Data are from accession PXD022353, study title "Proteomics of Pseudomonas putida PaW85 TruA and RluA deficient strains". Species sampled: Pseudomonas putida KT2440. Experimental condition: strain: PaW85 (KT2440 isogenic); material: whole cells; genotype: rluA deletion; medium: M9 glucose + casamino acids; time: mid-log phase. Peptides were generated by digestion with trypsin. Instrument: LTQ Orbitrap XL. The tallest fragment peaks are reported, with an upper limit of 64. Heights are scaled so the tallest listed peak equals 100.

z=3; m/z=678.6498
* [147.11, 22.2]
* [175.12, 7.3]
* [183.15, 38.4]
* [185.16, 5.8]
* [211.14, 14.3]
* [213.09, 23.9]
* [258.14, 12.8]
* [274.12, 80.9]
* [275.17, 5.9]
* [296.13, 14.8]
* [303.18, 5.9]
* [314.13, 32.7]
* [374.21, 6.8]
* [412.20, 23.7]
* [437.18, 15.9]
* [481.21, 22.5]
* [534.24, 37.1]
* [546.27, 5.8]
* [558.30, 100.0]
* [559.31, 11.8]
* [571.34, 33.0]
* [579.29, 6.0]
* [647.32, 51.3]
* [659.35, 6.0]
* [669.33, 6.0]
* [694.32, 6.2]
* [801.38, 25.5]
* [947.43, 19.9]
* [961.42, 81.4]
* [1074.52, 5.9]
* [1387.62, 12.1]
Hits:
1. IC(cam)YPIPDTLC(cam)NEPWQK [99%]
Chemical formula: C91H136N22O27S2; Error: -5.5 ppm; Explained intensity: 84%; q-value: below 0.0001; Protein: Glutamylpolyamine synthetase (spuI, Q88CJ6); Protein positions: 86-101; Observed mass: 2032.928 Da
Assignments:
* [147.11, 22.2] "y1"
* [175.12, 7.3] "none"
* [183.15, 38.4] "internal-PI-CO"
* [185.16, 5.8] "none"
* [211.14, 14.3] "internal-PI"
* [213.09, 23.9] "internal-PD"
* [258.14, 12.8] "y2-NH3"
* [274.12, 80.9] "b2"
* [275.17, 5.9] "y2"
* [296.13, 14.8] "none"
* [303.18, 5.9] "none"
* [314.13, 32.7] "internal-PDT"
* [374.21, 6.8] "internal-YPI"
* [412.20, 23.7] "internal-PWQ"
* [437.18, 15.9] "b3"
* [481.21, 22.5] "y7 2+"
* [534.24, 37.1] "b4"
* [546.27, 5.8] "none"
* [558.30, 100.0] "y4"
* [559.31, 11.8] "none"
* [571.34, 33.0] "none"
* [579.29, 6.0] "none"
* [647.32, 51.3] "b5"
* [659.35, 6.0] "none"
* [669.33, 6.0] "y5-H2O"
* [694.32, 6.2] "y11 2+"
* [801.38, 25.5] "y6"
* [947.43, 19.9] "none"
* [961.42, 81.4] "y7"
* [1074.52, 5.9] "none"
* [1387.62, 12.1] "y11"